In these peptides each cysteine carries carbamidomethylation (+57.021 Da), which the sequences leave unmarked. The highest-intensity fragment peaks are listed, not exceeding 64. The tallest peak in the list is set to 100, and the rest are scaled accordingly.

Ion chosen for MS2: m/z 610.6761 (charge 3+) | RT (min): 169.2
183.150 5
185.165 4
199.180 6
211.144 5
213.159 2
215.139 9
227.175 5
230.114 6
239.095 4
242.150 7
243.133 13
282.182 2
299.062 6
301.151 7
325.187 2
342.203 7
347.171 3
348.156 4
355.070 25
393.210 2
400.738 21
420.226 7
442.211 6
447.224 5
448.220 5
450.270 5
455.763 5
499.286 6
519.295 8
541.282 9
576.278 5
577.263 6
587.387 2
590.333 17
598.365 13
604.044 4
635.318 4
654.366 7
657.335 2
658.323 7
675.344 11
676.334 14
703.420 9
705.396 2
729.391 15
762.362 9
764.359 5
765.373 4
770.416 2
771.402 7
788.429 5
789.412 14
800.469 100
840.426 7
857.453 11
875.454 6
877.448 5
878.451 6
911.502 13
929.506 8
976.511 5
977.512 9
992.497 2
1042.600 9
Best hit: TQAFQVLLQ(+0.98)PLACVLK - 99%
Molecular formula: C84H140N20O23S
Observed mass: 1829.006 Da
Peaks accounted for: 519.295 = y4, 590.333 = y5, 703.420 = y6, 800.469 = y7, 400.738 = y7^2+, 929.506 = y8, 1042.600 = y9, 230.114 = b2, 301.151 = b3, 448.220 = b4, 576.278 = b5, 675.344 = b6, 788.429 = b7, 657.335 = b6-H2O, 658.323 = b6-NH3, 770.416 = b7-H2O, 771.402 = b7-NH3, 420.226 = a4, 183.150 = int. PL-CO, 185.165 = int. VL-CO, 199.180 = int. LL-CO, 211.144 = int. PL, 213.159 = int. VL, 215.139 = int. LQ(+0.98)-CO, 227.175 = int. LL, 243.133 = int. LQ(+0.98), 282.182 = int. PLA, 347.171 = int. QAF, 442.211 = int. PLAC, 541.282 = int. PLACV, 654.366 = int. PLACVL

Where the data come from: organism=Homo sapiens. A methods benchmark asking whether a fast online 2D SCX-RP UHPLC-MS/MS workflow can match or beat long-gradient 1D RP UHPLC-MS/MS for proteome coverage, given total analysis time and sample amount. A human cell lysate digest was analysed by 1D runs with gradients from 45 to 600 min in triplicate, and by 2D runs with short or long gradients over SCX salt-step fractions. The sample: run type: fraction series; material: cell lysate tryptic digest; method: 2D SCX-RP UHPLC-MS/MS, long gradients; fraction: SCX 20 mM salt step. Protease: trypsin. Fragmentation was carried out by HCD.